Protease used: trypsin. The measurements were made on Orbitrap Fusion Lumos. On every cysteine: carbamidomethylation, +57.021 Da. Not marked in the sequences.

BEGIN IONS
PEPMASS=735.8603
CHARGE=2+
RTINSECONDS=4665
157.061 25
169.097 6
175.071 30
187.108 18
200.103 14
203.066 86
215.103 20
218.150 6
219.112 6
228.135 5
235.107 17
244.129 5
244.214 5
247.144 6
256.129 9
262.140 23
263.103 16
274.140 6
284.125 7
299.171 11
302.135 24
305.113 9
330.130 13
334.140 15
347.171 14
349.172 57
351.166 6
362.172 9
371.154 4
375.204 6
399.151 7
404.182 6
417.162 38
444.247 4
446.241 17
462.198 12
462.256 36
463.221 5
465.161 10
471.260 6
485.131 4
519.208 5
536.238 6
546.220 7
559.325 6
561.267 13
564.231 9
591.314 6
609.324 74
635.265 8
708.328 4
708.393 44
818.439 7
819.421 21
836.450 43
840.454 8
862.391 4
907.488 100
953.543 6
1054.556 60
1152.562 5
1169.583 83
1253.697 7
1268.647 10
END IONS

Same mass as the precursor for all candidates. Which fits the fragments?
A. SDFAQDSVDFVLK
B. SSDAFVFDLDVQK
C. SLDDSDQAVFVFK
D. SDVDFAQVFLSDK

Candidate D.

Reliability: 99%
Annotation:
- a2, 175.071
- internal DV-28, 187.108
- internal AQ, 200.103
- b2, 203.066
- internal DV, 215.103
- internal FA, 219.112
- internal QV, 228.135
- internal DF-28, 235.107
- y2-18, 244.129
- internal VF, 247.144
- y2, 262.140
- internal DF, 263.103
- a3, 274.140
- b3-18, 284.125
- internal AQV, 299.171
- b3, 302.135
- internal DVD, 330.130
- internal DFA, 334.140
- internal FAQ, 347.171
- y3, 349.172
- internal VDF, 362.172
- internal QVF, 375.204
- b4-18, 399.151
- b4, 417.162
- y4-18, 444.247
- internal FAQV, 446.241
- internal DFAQ, 462.198
- y4, 462.256
- internal FLSD, 463.221
- a5, 536.238
- b5-18, 546.220
- b5, 564.231
- y5-18, 591.314
- y5, 609.324
- b6, 635.265
- y6, 708.393
- y7-18, 818.439
- y7-17, 819.421
- y7, 836.450
- b8, 862.391
- y8, 907.488
- y9, 1054.556
- y10-17, 1152.562
- y10, 1169.583
- y11, 1268.647